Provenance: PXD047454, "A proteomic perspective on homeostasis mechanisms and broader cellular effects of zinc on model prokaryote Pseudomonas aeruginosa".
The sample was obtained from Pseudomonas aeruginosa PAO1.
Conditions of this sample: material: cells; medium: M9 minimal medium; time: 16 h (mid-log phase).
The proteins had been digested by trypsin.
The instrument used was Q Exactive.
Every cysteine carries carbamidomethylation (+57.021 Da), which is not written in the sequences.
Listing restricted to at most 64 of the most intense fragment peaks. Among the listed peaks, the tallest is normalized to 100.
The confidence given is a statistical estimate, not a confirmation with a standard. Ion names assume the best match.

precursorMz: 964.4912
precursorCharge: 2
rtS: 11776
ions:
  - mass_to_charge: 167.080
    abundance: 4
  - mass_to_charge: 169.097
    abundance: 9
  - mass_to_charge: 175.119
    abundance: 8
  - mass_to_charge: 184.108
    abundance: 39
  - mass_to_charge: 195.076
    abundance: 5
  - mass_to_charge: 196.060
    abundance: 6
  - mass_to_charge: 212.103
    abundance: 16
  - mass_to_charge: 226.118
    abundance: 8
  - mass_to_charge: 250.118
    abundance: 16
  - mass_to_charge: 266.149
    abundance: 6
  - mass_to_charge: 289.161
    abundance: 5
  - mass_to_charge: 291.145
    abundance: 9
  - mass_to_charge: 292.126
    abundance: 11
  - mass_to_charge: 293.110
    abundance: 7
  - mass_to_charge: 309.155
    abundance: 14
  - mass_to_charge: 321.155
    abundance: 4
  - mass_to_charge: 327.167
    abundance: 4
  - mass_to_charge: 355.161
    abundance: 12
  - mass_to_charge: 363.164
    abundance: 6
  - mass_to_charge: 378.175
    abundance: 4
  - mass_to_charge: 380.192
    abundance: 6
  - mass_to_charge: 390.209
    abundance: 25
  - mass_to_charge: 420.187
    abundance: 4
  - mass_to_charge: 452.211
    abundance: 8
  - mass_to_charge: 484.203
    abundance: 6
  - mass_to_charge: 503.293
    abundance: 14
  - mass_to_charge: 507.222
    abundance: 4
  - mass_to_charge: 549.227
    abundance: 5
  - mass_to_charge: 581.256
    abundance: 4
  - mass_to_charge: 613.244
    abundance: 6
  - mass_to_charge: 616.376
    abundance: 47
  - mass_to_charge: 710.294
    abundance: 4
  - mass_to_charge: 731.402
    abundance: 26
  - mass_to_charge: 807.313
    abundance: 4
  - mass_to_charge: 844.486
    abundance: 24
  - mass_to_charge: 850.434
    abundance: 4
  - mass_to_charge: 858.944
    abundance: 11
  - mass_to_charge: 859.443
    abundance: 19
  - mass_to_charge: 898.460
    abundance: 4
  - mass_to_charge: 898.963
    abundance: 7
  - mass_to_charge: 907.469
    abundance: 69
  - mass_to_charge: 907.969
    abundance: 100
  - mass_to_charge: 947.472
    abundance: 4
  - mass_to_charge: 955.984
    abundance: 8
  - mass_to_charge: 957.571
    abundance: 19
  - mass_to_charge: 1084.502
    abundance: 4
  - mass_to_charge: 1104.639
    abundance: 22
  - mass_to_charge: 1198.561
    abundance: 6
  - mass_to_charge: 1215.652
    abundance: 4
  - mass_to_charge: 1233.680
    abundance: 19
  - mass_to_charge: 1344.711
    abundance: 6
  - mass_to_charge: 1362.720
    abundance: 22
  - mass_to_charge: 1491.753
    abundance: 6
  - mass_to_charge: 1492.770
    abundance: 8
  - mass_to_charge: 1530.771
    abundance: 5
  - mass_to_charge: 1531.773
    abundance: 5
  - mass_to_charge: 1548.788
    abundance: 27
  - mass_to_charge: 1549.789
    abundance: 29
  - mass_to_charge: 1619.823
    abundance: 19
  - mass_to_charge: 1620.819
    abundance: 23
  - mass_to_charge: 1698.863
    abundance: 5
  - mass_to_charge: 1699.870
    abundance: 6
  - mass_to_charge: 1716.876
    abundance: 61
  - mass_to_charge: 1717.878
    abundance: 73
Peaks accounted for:
m/z 175.119: y1 +R
m/z 289.161: y2 +N
m/z 390.209: y3 +T
m/z 503.293: y4 +I
m/z 616.376: y5 +L
m/z 731.402: y6 +D
m/z 844.486: y7 +L
m/z 957.571: y8 +L
m/z 1104.639: y9 +F
m/z 1233.680: y10 +E
m/z 1362.720: y11 +E
m/z 1491.753: y12 +E
m/z 1548.788: y13 +G
m/z 1619.823: y14 +A
m/z 1716.876: y15 +P
m/z 858.944: y15^2+
m/z 907.469: y16^2+ +P
m/z 212.103: b2 +NP
m/z 309.155: b3 +P
m/z 380.192: b4 +A
m/z 1084.502: b10
m/z 1344.711: y11-H2O
m/z 1530.771: y13-H2O
m/z 1531.773: y13-NH3
m/z 1698.863: y15-H2O
m/z 850.434: y15-NH3^2+
m/z 898.460: y16-H2O^2+
m/z 898.963: y16-NH3^2+
m/z 195.076: b2-NH3
m/z 291.145: b3-H2O
m/z 292.126: b3-NH3
m/z 363.164: b4-NH3
m/z 420.187: b5-NH3
m/z 549.227: b6-NH3
m/z 807.313: b8-NH3
m/z 184.108: a2
m/z 955.984: precursor-NH3^2+
m/z 169.097: int. PA
m/z 226.118: int. PAG
m/z 266.149: int. PPA
m/z 355.161: int. PAGE
m/z 452.211: int. PPAGE
m/z 484.203: int. PAGEE
m/z 581.256: int. PPAGEE
m/z 613.244: int. PAGEEE
m/z 859.443: y15^2+ M+1
m/z 907.969: y16^2+ M+1
m/z 1549.789: y13 M+1
m/z 1620.819: y14 M+1
m/z 1699.870: y15-H2O M+1
m/z 1717.878: y15 M+1
Top hit: NPPAGEEEFLLDLITNR (99%)
Elemental formula: C85H134N22O29
Theoretical neutral mass: 1926.9687 Da
Matched intensity: 92%
Bonds covered: 16 of 16